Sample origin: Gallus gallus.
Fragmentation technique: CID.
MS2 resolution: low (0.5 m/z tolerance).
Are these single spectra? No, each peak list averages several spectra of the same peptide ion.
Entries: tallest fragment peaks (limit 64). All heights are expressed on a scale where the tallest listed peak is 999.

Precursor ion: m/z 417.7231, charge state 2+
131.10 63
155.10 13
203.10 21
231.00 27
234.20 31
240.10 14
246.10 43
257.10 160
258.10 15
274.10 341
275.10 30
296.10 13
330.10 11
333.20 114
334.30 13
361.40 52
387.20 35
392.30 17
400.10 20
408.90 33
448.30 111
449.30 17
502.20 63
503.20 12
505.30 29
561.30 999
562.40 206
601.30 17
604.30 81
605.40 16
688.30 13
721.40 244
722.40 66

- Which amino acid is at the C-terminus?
  Lysine, symbol K.

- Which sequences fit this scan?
  LC[Carbamidomethyl]LDVSK
Probability: 99%
Also possible: none close

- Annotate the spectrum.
  y2 234.20, a2 246.10, b2-NH3 257.10, b2 274.10, y3 333.20, y6 2+ 361.40, b3 387.20, precursor-H2O 2+ 408.90, y4 448.30, y4 isotope 449.30, b4 502.20, b4 isotope 503.20, y5 561.30, y5 isotope 562.40, b5 601.30, b6 688.30, y6 721.40, y6 isotope 722.40